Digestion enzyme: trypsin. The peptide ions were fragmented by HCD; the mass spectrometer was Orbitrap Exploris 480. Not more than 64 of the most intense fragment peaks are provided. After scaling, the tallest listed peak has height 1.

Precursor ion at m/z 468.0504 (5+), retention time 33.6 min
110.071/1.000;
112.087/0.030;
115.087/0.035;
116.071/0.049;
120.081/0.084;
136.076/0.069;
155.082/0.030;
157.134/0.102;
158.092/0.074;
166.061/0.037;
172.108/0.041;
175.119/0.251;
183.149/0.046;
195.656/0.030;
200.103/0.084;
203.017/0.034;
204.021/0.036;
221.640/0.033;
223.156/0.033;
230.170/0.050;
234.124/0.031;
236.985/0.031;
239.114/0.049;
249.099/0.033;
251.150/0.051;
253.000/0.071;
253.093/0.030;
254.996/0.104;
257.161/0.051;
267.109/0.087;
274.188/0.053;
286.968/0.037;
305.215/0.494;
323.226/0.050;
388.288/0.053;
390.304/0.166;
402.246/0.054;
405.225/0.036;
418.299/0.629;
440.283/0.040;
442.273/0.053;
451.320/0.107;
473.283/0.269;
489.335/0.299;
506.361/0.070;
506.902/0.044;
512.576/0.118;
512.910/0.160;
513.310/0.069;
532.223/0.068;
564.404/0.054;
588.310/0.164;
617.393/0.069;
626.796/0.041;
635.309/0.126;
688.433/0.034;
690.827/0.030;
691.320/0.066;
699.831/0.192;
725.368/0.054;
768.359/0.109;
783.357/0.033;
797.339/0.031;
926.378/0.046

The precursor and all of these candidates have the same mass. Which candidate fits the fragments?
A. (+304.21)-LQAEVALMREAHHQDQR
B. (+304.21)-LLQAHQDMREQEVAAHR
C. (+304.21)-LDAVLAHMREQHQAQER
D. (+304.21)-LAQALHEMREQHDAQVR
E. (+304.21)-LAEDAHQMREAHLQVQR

Candidate D.

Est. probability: 99%
Peak annotations: 175.119 (y1), 274.188 (y2), 402.246 (y3), 473.283 (y4), 588.310 (y5), 725.368 (y6), 635.309 (y10(2+)), 699.831 (y11(2+)), 768.359 (y12(2+)), 512.576 (y12(3+)), 418.299 (b1), 489.335 (b2), 617.393 (b3), 688.433 (b4), 158.092 (y1-NH3), 257.161 (y2-NH3), 626.796 (y10-NH3(2+)), 690.827 (y11-H2O(2+)), 691.320 (y11-NH3(2+)), 390.304 (a1), 172.108 (internal AQ-CO), 200.103 (internal AQ), 223.156 (internal LH-CO), 239.114 (internal HE-CO), 249.099 (internal HE-H2O), 251.150 (internal LH), 253.093 (internal HD), 267.109 (internal HE), 110.071 (immonium H), 112.087 (immonium R-NH3), 305.215 (cleaved tag), 512.910 (y12(3+)+i)